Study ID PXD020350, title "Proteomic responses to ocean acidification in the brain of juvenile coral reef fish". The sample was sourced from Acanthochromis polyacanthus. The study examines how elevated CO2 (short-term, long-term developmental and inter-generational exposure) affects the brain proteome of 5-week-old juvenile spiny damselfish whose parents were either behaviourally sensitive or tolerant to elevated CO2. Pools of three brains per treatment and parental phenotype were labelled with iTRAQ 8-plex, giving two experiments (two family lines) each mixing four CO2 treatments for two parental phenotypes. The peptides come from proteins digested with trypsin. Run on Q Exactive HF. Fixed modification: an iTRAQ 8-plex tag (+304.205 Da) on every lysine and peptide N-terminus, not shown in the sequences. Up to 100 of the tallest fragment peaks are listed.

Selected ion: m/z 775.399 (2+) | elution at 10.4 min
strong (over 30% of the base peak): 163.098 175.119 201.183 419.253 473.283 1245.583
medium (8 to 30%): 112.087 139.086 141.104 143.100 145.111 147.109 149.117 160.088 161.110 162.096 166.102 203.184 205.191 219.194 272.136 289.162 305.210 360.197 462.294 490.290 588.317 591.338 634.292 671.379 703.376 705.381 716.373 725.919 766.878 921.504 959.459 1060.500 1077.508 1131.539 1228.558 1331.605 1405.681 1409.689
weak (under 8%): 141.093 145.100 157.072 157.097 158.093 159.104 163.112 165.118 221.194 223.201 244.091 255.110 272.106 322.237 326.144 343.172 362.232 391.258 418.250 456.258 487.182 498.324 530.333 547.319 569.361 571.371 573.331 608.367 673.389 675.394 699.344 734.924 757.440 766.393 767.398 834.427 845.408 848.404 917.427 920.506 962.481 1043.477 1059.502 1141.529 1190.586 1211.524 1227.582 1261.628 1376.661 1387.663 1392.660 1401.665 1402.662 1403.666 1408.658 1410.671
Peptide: NATNEQDLANR [99%]
PTMs: only the fixed ones; Chemical formula: C55[13C]7H104N21[15N]O24; Share of listed intensity explained: 45%; Source protein: Catenin alpha-2 (A0A3Q1G0M8); Protein positions: 165-175; Measured neutral mass: 1548.783 Da
Assignments: 112.087 is imm R-NH3; 158.093 is y1-NH3+; 175.119 is y1+; 244.091 is int NE; 272.136 is y2-NH3+; 289.162 is y2+; 305.210 is cleaved tag; 343.172 is y3-NH3+; 360.197 is y3+; 391.258 is a1+; 419.253 is b1+; 456.258 is y4-NH3+; 462.294 is a2+; 473.283 is y4+; 490.290 is b2+; 573.331 is b3-H2O+; 588.317 is y5+; 591.338 is b3+; 699.344 is y6-NH3+; 705.381 is b4+; 716.373 is y6+; 766.393 is p-H2O++; 766.878 is p-NH3++; 834.427 is b5+; 845.408 is y7+; 959.459 is y8+; 962.481 is b6+; 1043.477 is y9-NH3+; 1059.502 is b7-H2O+; 1060.500 is y9+; 1077.508 is b7+; 1131.539 is y10+; 1190.586 is b8+; 1261.628 is b9+